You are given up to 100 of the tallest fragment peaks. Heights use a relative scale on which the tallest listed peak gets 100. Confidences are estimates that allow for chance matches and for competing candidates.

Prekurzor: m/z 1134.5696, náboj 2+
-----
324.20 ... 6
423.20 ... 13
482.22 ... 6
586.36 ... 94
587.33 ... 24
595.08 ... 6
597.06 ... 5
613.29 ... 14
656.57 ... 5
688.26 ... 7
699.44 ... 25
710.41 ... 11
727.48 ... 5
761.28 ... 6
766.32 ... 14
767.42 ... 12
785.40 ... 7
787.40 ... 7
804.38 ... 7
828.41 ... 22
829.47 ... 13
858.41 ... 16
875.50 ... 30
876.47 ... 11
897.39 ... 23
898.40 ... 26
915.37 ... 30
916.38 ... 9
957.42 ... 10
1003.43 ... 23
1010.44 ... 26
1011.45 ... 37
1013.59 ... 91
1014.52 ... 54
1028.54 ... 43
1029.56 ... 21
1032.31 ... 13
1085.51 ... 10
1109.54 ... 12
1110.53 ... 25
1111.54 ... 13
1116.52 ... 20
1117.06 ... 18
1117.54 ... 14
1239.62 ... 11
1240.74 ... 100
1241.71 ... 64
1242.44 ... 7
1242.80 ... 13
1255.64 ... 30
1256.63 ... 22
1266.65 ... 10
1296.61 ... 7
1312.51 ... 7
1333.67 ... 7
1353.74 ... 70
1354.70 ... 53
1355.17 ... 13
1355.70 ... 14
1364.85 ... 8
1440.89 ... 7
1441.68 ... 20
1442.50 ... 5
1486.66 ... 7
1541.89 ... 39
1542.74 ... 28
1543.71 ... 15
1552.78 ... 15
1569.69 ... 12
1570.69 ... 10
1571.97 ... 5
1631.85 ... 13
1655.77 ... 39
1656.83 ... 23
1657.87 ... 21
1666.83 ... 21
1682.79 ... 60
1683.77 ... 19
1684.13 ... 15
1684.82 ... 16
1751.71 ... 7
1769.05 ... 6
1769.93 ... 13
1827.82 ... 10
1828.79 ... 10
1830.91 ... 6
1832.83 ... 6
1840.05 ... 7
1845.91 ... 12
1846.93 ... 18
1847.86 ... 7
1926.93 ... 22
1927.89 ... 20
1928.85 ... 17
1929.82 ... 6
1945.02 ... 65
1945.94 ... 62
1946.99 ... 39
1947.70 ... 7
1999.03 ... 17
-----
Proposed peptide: EAIDALNGMLLNGQEIYVAPH
Certainty: 99%
Alternative assignments: none
Calculated monoisotopic mass: 2267.1256 Da
Intensity explained: 68%
Bond coverage: 12 of 20
Termini: one end was not made by the enzyme
Ion assignments: y3 324.20 | y4 423.20 | b5-H2O 482.22 | y5 586.36 | y5 13C 587.33 | b6 613.29 | y6 699.44 | b7-NH3 710.41 | b7 727.48 | b8-H2O 766.32 | y7 or y15^2 828.41 | b9-H2O 897.39 | b9-NH3 898.40 | b9 915.37 | b9 13C 916.38 | b10-H2O 1010.44 | y9 1013.59 | y9 13C 1014.52 | b10 1028.54 | b10 13C 1029.56 | y10-H2O 1109.54 | y10-NH3 1110.53 | y10-NH3 13C 1111.54 | y11 1240.74 | y11 13C 1241.71 | b12 1255.64 | b12 13C 1256.63 | y12 1353.74 | y12 13C 1354.70 | b14 1440.89 | y14 1541.89 | y14 13C 1542.74 | b15-NH3 1552.78 | b15 1569.69 | b15 13C 1570.69 | y15 1655.77 | y15 13C 1656.83 | b16 1682.79 | b16 13C 1683.77 | y16 1769.05 | y17 1840.05 | b17 1845.91 | b18-H2O 1926.93 | b18-H2O 13C 1927.89 | b18 1945.02 | b18 13C 1945.94 | b19-NH3 1999.03

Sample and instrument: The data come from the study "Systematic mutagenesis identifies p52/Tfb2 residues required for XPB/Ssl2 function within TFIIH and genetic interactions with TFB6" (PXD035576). Sample species: Saccharomyces cerevisiae. The sample: material: Rad3-protein A immunoprecipitate (TFIIH) from whole-cell extract; medium: CSM minus leucine; extract: IgG pull-down, TEV elution, trypsin digest. The peptides result from digestion with trypsin. Instrument | Orbitrap Eclipse. Fragments were measured at unit resolution, so match them within 0.5 m/z.